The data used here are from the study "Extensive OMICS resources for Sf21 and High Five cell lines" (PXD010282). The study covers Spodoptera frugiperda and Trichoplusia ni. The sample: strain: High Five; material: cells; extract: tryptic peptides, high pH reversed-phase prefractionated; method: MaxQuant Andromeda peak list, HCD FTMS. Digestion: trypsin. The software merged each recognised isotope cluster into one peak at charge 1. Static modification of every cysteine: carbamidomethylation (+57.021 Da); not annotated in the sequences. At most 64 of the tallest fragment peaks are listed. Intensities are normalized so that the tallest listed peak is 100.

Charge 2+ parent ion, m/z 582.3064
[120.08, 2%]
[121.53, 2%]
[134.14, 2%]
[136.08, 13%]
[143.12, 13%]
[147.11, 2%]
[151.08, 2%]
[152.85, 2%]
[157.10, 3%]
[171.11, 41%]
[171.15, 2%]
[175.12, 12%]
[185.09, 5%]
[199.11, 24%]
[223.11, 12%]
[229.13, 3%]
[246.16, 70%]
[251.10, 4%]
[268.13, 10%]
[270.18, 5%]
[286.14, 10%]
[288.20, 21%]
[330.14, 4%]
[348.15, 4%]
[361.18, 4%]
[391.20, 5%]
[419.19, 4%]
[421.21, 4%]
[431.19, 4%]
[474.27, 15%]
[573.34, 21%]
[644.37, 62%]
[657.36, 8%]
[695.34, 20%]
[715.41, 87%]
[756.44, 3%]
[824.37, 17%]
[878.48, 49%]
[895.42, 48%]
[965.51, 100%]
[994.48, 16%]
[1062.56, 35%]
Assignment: TPSYAAVLDAR
Confidence: high, 99%
PTMs: none
Formula: C51H82N14O17
Error: +0.0 ppm
Explained intensity: 77%
Bonds covered: 10 of 10
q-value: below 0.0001
Protein: Pseudouridine-metabolizing bifunctional protein C1861.05 (LOC113493529, A0A7E5VGC5)
Position in protein: 474-484
Residues whose order the peaks leave open: none
Labelled peaks:
175.12 y1
246.16 y2
361.18 y3
474.27 y4
573.34 y5
644.37 y6
715.41 y7
878.48 y8
965.51 y9
1062.56 y10
199.11 b2
286.14 b3
229.13 y2-NH3
268.13 b3-H2O
431.19 b4-H2O
171.11 a2
157.10 internal PS-CO
185.09 internal PS
223.11 internal SY-CO
251.10 internal SY
330.14 internal PSY-H2O
348.15 internal PSY
419.19 internal PSYA
136.08 imm Y